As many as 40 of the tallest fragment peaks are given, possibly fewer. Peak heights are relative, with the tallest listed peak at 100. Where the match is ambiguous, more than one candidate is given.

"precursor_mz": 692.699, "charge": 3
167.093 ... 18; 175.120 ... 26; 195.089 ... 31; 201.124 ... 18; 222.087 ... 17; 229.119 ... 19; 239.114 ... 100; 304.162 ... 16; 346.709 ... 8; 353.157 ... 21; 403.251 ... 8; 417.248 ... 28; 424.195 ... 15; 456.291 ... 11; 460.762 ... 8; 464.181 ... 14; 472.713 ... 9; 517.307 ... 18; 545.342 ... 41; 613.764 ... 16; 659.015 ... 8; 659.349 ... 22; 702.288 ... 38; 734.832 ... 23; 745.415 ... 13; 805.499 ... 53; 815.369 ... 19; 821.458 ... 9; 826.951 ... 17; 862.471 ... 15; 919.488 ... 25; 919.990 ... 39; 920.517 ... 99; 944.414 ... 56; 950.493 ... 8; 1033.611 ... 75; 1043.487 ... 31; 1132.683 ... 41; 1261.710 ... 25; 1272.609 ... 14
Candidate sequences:
#1 THNAYDLEVIDIFKIER (prob. 99%)
Modifications: none; Molecular formula: C94H146N24O29; Calculated monoisotopic mass: 2075.0688 Da; Intensity explained: 84%; Protein's organism: Homo sapiens; Measured neutral mass: 2075.075 Da
Fragment ions: y1 = 175.12, y2 = 304.16, y3 = 417.25, y4 = 545.34, y5^2 = 346.71, y6 = 805.50, y6^2 = 403.25, y7 = 920.52, y7^2 = 460.76, y8 = 1033.61, y8^2 = 517.31, y9 = 1132.68, y10 = 1261.71, y12^2 = 745.42, y13^2 = 826.95, y14^2 = 862.47, y15^2 = 919.49, y16^3 = 659.02, b2 = 239.11, b3 = 353.16, b4 = 424.20, b6 = 702.29, b7 = 815.37, b8 = 944.41, b8^2 = 472.71, b9 = 1043.49, internal-DL-CO = 201.12, internal-DL = 229.12, internal-NAYD = 464.18, y15^2 13C = 919.99

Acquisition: This one is from Homo sapiens. Ion dissociation was performed by HCD.